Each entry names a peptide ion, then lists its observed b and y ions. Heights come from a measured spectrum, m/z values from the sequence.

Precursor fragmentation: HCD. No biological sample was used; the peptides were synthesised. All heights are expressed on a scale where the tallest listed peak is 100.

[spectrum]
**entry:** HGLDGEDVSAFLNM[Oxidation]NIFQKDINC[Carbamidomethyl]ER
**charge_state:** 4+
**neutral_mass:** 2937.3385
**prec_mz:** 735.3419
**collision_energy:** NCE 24
175.119,8 (y1);
362.648,9 (b7++);
412.183,16 (b8++);
423.199,10 (b4);
455.699,30 (b9++);
564.751,14 (b11++);
604.291,23 (y14+++);
605.288,14 (y9++);
609.263,13 (b6);
653.313,26 (y15+++);
718.851,30 (y11++);
724.290,81 (b7);
792.369,14 (y12++);
823.358,36 (b8);
849.390,100 (y13++);
905.932,72 (y14++);
979.467,70 (y15++);
981.427,42 (b10);
1014.985,32 (y16++);
1058.501,42 (y17++);
1128.496,22 (b11)

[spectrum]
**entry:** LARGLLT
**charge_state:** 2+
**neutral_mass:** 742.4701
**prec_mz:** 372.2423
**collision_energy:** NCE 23
120.066,72 (y1);
185.128,1 (b2);
233.150,8 (y2);
256.171,3 (b5++);
312.713,1 (b6++);
341.230,5 (b3);
398.251,7 (b4);
511.335,100 (b5);
559.356,5 (y5);
624.419,98 (b6);
630.393,13 (y6)

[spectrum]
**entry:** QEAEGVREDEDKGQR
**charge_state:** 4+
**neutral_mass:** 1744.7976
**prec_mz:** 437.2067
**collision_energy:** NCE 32
175.119,17 (y1);
180.603,1 (y3++);
244.651,20 (y4++);
258.108,4 (b2);
302.164,25 (y5++);
303.178,9 (y2);
326.149,4 (y8+++);
360.199,100 (y3);
366.685,11 (y6++);
378.183,3 (y9+++);
411.206,3 (y10+++);
424.199,8 (y7++);
430.213,45 (y11+++);
450.215,1 (b8++);
473.227,21 (y12+++);
488.294,25 (y4);
488.720,2 (y8++);
496.906,28 (y13+++);
524.569,1 (b14+++);
539.920,1 (y14+++);
566.771,7 (y9++);
603.321,9 (y5);
616.305,2 (y10++);
629.763,2 (b11++);
644.816,50 (y11++);
709.337,21 (y12++);
732.363,3 (y6);
744.856,4 (y13++);
847.390,2 (y7);
976.433,1 (y8)

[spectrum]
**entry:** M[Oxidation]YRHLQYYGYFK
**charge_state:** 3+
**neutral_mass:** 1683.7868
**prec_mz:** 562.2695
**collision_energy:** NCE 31
147.113,64 (y1);
294.181,48 (y2);
302.637,24 (b4++);
311.106,1 (b2);
359.179,19 (b5++);
420.700,2 (y6++);
423.208,95 (b6++);
457.245,11 (y3);
467.207,14 (b3);
484.729,1 (y7++);
504.740,43 (b7++);
514.266,41 (y4);
541.271,100 (y8++);
586.271,18 (b8++);
604.266,75 (b4);
609.801,4 (y9++);
614.782,83 (b9++);
677.329,42 (y5);
687.851,8 (y10++);
696.314,15 (b10++);
717.350,30 (b5);
769.383,8 (y11++);
840.393,52 (y6);
845.409,14 (b6);
968.451,18 (y7);
1008.472,5 (b7);
1081.535,4 (y8);
1228.557,7 (b9);
1391.620,3 (b10)

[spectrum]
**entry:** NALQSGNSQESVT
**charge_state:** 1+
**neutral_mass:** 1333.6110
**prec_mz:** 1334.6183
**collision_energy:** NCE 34
186.087,52 (b2);
299.171,100 (b3);
427.230,28 (b4);
514.262,18 (b5);
571.283,7 (b6);
685.326,12 (b7);
772.358,18 (b8);
900.417,4 (b9);
1029.460,4 (b10)

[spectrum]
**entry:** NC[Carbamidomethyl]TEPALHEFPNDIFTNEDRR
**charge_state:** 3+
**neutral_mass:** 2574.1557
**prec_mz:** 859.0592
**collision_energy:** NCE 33
166.114,30 (y2++);
175.119,47 (y1);
275.081,60 (b2);
331.220,46 (y2);
376.129,9 (b3);
525.770,27 (y8++);
688.831,24 (y11++);
689.333,18 (y5);
762.365,34 (y12++);
826.887,40 (y13++);
895.416,53 (y14++);
951.958,14 (y15++);
987.477,8 (y16++);
1036.003,100 (y17++);
1050.533,14 (y8);
1151.048,23 (y19++)

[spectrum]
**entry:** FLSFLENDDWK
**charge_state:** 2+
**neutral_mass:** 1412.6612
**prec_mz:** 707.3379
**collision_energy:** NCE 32
147.113,6 (y1);
261.160,54 (b2);
333.192,38 (y2);
348.192,28 (b3);
448.219,13 (y3);
460.211,2 (y7++);
495.260,2 (b4);
533.746,1 (y8++);
563.246,10 (y4);
608.344,1 (b5);
677.289,26 (y5);
806.332,43 (y6);
919.416,49 (y7);
1066.484,26 (y8);
1153.516,100 (y9);
1266.600,6 (y10)

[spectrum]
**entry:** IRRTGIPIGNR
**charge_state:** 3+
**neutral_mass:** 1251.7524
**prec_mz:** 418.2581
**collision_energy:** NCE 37
175.119,40 (y1);
213.650,8 (b3++);
264.174,3 (b4++);
270.192,1 (b2);
278.664,22 (y5++);
289.162,2 (y2);
292.685,22 (b5++);
346.183,64 (y3);
349.227,25 (b6++);
397.753,14 (b7++);
414.240,1 (y8++);
454.295,3 (b8++);
459.267,64 (y4);
482.806,11 (b9++);
492.291,6 (y9++);
539.828,10 (b10++);
556.320,100 (y5);
584.363,6 (b5);
697.447,3 (b6);
726.426,4 (y7);
794.500,1 (b7);
827.473,4 (y8)

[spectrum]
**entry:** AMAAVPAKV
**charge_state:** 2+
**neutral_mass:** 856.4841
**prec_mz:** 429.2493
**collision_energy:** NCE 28
118.086,2 (y1);
203.085,41 (b2);
246.181,16 (y2);
257.173,2 (y5++);
274.122,24 (b3);
317.218,4 (y3);
345.159,11 (b4);
393.731,2 (y8++);
414.271,100 (y4);
444.228,2 (b5);
513.340,19 (y5);
584.377,19 (y6);
655.414,70 (y7);
786.454,3 (y8)

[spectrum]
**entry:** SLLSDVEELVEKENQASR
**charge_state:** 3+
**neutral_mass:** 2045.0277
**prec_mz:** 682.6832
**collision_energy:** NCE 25
175.119,1 (y1);
201.123,25 (b2);
314.207,5 (b3);
333.188,1 (y3);
401.239,1 (b4);
416.717,1 (y7++);
461.247,1 (y4);
481.239,1 (y8++);
516.266,1 (b5);
530.773,2 (y9++);
575.290,1 (y5);
587.315,2 (y10++);
651.836,3 (y11++);
704.332,1 (y6);
716.357,9 (y12++);
765.892,9 (y13++);
823.405,19 (y14++);
832.427,1 (y7);
866.921,82 (y15++);
923.463,100 (y16++);
961.470,2 (y8);
980.005,1 (y17++);
1060.538,1 (y9);
1173.622,1 (y10);
1302.665,1 (y11)

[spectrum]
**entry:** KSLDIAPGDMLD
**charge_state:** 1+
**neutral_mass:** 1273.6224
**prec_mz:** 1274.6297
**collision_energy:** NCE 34
216.134,2 (b2);
247.129,2 (y2);
329.218,7 (b3);
378.169,2 (y3);
444.245,22 (b4);
493.196,1 (y4);
628.366,59 (b6);
647.271,100 (y6);
718.308,35 (y7);
725.419,3 (b7);
782.441,3 (b8);
831.392,2 (y8);
897.468,14 (b9);
1028.508,7 (b10);
1141.592,7 (b11)

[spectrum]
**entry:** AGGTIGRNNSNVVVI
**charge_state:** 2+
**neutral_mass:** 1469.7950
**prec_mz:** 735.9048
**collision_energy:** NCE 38
129.066,7 (b2);
132.102,8 (y1);
186.087,7 (b3);
231.170,37 (y2);
287.135,21 (b4);
330.239,1 (y3);
400.219,7 (b5);
421.217,8 (b9++);
464.733,16 (b10++);
521.755,31 (b11++);
571.289,37 (b12++);
613.342,9 (b7);
727.385,6 (b8);
744.425,1 (y7);
841.427,15 (b9);
928.460,19 (b10);
1042.502,100 (b11);
1071.591,5 (y10);
1141.571,43 (b12);
1184.675,2 (y11);
1240.639,24 (b13);
1339.708,2 (b14)